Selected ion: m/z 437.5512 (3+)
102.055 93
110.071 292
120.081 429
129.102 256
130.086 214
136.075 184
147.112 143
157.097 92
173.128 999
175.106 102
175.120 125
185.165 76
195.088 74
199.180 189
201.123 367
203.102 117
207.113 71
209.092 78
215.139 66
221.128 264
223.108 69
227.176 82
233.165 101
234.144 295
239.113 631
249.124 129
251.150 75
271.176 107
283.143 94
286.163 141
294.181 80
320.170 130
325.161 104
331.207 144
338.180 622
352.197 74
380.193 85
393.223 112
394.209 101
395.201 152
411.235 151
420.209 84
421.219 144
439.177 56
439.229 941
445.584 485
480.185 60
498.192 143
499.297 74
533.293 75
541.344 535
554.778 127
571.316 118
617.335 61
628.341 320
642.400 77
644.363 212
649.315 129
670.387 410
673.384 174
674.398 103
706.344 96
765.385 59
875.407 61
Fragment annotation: 147.112: y1 | 234.144: y2 | 420.209: y4 | 533.293: y5 | 554.778: y9^2 | 203.102: b2 | 129.102: y1-H2O | 130.086: y1-NH3 | 175.106: a2 | 110.071: imm H | 120.081: imm F | 136.075: imm Y
Proposed sequence: TTFYQHLADSK
Posterior probability: 80%
Other candidates: none in contention
Observed mass: 1309.632 Da

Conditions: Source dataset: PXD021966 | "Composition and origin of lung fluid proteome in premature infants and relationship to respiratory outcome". The analysed material came from Homo sapiens. Conditions of this sample: material: tracheal aspirate; clinical group: intubated premature infant with lung injury. Digest: trypsin. Acquired on Q Exactive with HCD.